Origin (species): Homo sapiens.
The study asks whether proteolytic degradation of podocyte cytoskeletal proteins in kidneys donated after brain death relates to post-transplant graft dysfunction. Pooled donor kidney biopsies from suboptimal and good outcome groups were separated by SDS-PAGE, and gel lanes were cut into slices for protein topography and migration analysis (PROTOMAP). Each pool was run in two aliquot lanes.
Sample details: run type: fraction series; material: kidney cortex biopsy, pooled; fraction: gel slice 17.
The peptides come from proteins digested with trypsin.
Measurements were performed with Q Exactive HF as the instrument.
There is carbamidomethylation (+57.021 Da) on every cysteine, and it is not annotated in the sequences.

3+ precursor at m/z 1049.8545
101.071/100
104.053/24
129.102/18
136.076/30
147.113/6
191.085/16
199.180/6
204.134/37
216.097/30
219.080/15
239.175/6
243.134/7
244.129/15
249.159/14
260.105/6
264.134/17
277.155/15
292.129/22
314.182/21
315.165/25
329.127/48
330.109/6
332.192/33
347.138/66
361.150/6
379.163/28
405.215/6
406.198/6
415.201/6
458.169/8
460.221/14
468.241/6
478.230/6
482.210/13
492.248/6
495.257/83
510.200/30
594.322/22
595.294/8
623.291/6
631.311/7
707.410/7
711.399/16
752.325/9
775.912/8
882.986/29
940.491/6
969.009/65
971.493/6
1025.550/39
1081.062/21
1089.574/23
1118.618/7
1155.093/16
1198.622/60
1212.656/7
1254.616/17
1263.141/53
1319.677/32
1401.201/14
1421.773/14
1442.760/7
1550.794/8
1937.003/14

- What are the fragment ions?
  147.113: y1
204.134: y2
332.192: y3
495.257: y4
594.322: y5
707.410: y6
1118.618: y11
1421.773: y13
711.399: y13²⁺
775.912: y14²⁺
882.986: y16²⁺
940.491: y17²⁺
1937.003: y18
969.009: y18²⁺
1025.550: y19²⁺
1089.574: y20²⁺
1155.093: y21²⁺
1198.622: y22²⁺
1263.141: y23²⁺
1319.677: y24²⁺
1401.201: y25²⁺
219.080: b2
347.138: b3
510.200: b4
623.291: b5
752.325: b6
129.102: y1-H2O
314.182: y3-H2O
315.165: y3-NH3
478.230: y4-NH3
1081.062: y20-NH3²⁺
1254.616: y23-NH3²⁺
329.127: b3-H2O
330.109: b3-NH3
191.085: a2
595.294: a5
216.097: internal SQ
243.134: internal LE
249.159: internal YL-CO
260.105: internal MQ
264.134: internal QY-CO
277.155: internal YL
292.129: internal QY
361.150: internal SQY-H2O
379.163: internal SQY
405.215: internal QYL
406.198: internal YLE
460.221: internal SMQI
492.248: internal SQYL
101.071: imm. Q
104.053: imm. M
136.076: imm. Y

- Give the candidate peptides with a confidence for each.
  - MSQYLESMQIGDTIEFRGPSGLLVYQGK (99%)

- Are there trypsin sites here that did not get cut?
  The missed-cleavage count is 1, with no cut after R17.

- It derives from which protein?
  NADH-cytochrome b5 reductase 3 (CYB5R3, P00387), residues 127 to 154.